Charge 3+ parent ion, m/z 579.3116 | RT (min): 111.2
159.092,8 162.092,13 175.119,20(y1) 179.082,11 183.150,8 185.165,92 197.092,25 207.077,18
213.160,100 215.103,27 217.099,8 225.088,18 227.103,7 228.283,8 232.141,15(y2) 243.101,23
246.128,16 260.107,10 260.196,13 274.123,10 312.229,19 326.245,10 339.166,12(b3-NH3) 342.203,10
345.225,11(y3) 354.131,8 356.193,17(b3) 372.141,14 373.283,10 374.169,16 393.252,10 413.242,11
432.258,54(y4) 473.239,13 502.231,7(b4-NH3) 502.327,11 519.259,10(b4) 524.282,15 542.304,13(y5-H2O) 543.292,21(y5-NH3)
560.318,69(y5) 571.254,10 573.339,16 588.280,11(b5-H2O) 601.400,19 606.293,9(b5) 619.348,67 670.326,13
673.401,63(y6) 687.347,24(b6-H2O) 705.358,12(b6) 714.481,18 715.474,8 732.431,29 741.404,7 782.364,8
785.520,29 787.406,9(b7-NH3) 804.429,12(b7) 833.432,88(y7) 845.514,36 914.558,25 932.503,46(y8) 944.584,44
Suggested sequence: QNLYSVVVC[Carbamidomethyl]LQSLGR - 99%
Modified residues: carbamidomethylation on C9
Elemental formula: C75H126N22O23S
Mass error: +2.5 ppm
Bond coverage: 12 of 14
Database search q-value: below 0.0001
Protein match: Calponin-homology (CH) domain-containing protein (101735683, A0A8R2AJV9)
Residues: 117-131
Protein's organism: Bombyx mori
Likely also present: VLVLLPEFVK/2 at m/z 578.87, with b2 213.160, b3 312.229, y3 393.252, y5 619.348, y6 732.431, y7 845.514, y8 944.584

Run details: organism=Bombyx mori. Conditions of this sample: material: whole animal; time: pupa, day 3 post-pupation; stage: pupa. Protein digestion was performed with trypsin. Mass spectrometer: Orbitrap Exploris 480. Fragmentation method: HCD.